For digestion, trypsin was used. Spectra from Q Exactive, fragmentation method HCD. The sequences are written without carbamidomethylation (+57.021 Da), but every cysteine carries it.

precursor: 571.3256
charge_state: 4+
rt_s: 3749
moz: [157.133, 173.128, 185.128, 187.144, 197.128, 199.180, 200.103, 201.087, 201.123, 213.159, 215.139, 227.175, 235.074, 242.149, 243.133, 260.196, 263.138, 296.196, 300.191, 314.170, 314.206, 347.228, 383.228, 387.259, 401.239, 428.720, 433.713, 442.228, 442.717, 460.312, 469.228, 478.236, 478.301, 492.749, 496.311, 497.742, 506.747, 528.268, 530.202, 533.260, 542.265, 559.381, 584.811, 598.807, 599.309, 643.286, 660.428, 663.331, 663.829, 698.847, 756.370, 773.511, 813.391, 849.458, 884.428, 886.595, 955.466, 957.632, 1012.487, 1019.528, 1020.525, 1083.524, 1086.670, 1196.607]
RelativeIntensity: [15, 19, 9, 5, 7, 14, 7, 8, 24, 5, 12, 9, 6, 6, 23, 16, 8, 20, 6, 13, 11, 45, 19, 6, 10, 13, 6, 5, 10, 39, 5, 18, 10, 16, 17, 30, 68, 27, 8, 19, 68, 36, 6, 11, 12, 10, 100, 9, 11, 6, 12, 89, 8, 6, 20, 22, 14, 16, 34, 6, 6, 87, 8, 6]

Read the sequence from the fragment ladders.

The uncharged mass of the precursor at m/z 571.3256 (4+) is 2281.273 Da.

With water plus a proton (19.018) as the starting point, the y ladder from the C-terminus reads:
y2 260.196: +241.178 = a gap that could be K + L/I
y3 347.228: +87.032 = S
y4 460.312: +113.084 = L/I
y5 559.381: +99.069 = V
y6 660.428: +101.047 = T
y7 773.511: +113.083 = L/I
y8 886.595: +113.084 = L/I
y9 957.632: +71.037 = A
y10 1086.670: +129.038 = E
Difference between MH+ and the last y ion: 1195.61 = a stretch that the mass alone does not identify

b ladder from the N-terminus, baseline proton = 1.007:
b2 235.074: +234.067 = a gap that could be M(+15.99) + S
b(n) 530.202: +295.128 = a stretch that the mass alone does not identify
b(n) 643.286: +113.084 = L/I
b(n) 756.370: +113.084 = L/I
b(n) 813.391: +57.021 = G
b(n) 884.428: +71.037 = A
b(n) 955.466: +71.038 = A
b(n) 1012.487: +57.021 = G
b(n) 1083.524: +71.037 = A
b(n) 1196.607: +113.083 = L/I

That gives [234.067][295.128]LLGAAGALEALLTVLS[241.178]; these steps do not settle the rest. I and L are not distinguished.

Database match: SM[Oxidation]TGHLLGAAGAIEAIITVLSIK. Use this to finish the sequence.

234.067 = SM[Oxidation] (calculated 234.067)
295.128 = TGH (calculated 295.128)
241.178 = IK (calculated 241.179)
Calculated mass 2281.272 Da; observed 2281.273 Da.

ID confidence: confident
Fragment assignments: 260.20 is y2 | 347.23 is y3 | 460.31 is y4 | 559.38 is y5 | 660.43 is y6 | 773.51 is y7 | 387.26 is y7++ | 886.60 is y8 | 957.63 is y9 | 1086.67 is y10 | 235.07 is b2 | 530.20 is b5 | 643.29 is b6 | 756.37 is b7 | 813.39 is b8 | 884.43 is b9 | 442.72 is b9++ | 955.47 is b10 | 478.24 is b10++ | 1012.49 is b11 | 506.75 is b11++ | 1083.52 is b12 | 542.27 is b12++ | 1196.61 is b13 | 598.81 is b13++ | 663.33 is b14++ | 698.85 is b15++ | 433.71 is b9-H2O++ | 469.23 is b10-H2O++ | 497.74 is b11-H2O++ | 1019.53 is b12-CH4SO | 533.26 is b12-H2O++ | 157.13 is AI-CO internal | 173.13 is TV-CO internal | 185.13 is AI internal | 187.14 is IT-CO internal | 197.13 is IT-H2O internal | 199.18 is LL-CO internal | 200.10 is GAA internal | 201.09 is EA internal | 201.12 is TV internal | 213.16 is VL internal | 215.14 is IT internal | 227.18 is LL internal | 242.15 is LGA internal | 243.13 is IE internal | 296.20 is ITV-H2O internal | 300.19 is VLS internal | 314.17 is AIE internal | 314.21 is ITV internal | 401.24 is TVLS internal | 599.31 is b13++ M+1 | 663.83 is b14++ M+1 | 1020.53 is b12-CH4SO M+1